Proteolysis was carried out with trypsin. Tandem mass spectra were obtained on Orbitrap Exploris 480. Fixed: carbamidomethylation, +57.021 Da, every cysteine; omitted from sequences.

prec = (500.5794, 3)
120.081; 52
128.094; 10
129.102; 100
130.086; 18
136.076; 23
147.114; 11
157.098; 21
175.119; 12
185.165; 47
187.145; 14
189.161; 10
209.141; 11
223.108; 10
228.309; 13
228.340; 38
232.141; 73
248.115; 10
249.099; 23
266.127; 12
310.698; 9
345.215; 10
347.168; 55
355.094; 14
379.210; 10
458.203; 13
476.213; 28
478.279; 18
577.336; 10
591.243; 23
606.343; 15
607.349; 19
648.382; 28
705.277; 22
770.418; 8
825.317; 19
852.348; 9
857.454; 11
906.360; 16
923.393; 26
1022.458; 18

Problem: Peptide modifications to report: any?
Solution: No, none.

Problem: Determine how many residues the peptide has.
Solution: Its length is 13 residues.

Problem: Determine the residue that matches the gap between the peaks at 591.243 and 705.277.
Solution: That is a gap of 114.034, so it matches asparagine (N) (residue mass 114.043).

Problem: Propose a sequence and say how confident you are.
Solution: VIQHVAFNDEDGR - near certain, 99%

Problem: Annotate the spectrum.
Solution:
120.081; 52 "imm F"
128.094; 10 "n/a"
129.102; 100 "n/a"
130.086; 18 "n/a"
136.076; 23 "n/a"
147.114; 11 "n/a"
157.098; 21 "n/a"
175.119; 12 "y1"
185.165; 47 "a2"
187.145; 14 "n/a"
189.161; 10 "n/a"
209.141; 11 "n/a"
223.108; 10 "n/a"
228.309; 13 "n/a"
228.340; 38 "n/a"
232.141; 73 "y2"
248.115; 10 "n/a"
249.099; 23 "n/a"
266.127; 12 "QH internal"
310.698; 9 "n/a"
345.215; 10 "n/a"
347.168; 55 "y3"
355.094; 14 "n/a"
379.210; 10 "IQH internal"
458.203; 13 "y4-H2O"
476.213; 28 "y4"
478.279; 18 "b4"
577.336; 10 "b5"
591.243; 23 "y5"
606.343; 15 "n/a"
607.349; 19 "n/a"
648.382; 28 "b6"
705.277; 22 "y6"
770.418; 8 "n/a"
825.317; 19 "n/a"
852.348; 9 "y7"
857.454; 11 "n/a"
906.360; 16 "y8-NH3"
923.393; 26 "y8"
1022.458; 18 "y9"